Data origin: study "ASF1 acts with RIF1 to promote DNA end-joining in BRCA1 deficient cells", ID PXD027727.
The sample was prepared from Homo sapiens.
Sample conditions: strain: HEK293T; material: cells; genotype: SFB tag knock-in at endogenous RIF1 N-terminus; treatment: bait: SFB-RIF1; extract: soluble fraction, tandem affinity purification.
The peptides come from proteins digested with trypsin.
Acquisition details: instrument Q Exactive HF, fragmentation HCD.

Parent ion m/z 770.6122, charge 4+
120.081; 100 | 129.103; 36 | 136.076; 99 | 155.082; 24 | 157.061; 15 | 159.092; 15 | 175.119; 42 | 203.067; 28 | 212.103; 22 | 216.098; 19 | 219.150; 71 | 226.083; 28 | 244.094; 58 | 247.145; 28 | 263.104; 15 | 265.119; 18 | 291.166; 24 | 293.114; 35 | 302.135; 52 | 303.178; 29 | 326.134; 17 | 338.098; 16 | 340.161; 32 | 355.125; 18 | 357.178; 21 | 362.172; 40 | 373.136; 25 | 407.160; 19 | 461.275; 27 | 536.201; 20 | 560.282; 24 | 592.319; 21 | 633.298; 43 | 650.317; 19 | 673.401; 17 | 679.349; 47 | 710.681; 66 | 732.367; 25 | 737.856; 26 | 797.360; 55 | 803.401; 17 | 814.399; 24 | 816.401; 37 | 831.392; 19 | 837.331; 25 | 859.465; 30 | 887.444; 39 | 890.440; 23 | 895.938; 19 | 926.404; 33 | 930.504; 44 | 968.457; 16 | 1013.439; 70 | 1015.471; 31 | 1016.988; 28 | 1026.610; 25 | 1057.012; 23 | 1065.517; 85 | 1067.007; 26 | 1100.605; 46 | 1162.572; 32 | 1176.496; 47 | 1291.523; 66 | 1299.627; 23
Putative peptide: SDVYENEIPGGQYTNLHFQAHSMGLGSK
Confidence: almost certain
Calculated monoisotopic mass: 3078.4141 Da | Precursor mass error: +1.8 ppm | Intensity explained: 47% | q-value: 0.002 | Stretches of unproven order: S1-D2, Y4-E7, G10-Q12, T14-L16, F18-Q19, G24-L25, G26-K28
Annotation:
ion	m/z
imm. F	120.081
y1-H2O+	129.103
imm. Y	136.076
b2+	203.067
int PGG	212.103
y3+	291.166
b3+	302.135
int PGGQ	340.161
int ENE-H2O	355.125
int NEI	357.178
int ENE	373.136
int YEN	407.160
y5+	461.275
int YENE	536.201
y6+	592.319
y12++	650.317
y7+	679.349
y20+++	710.681
y15++	814.399
y8+	816.401
b7+	837.331
y9+	887.444
y16++	895.938
y19++	1016.988
y20-NH3++	1057.012
y20++	1065.517
y11+	1162.572
y12+	1299.627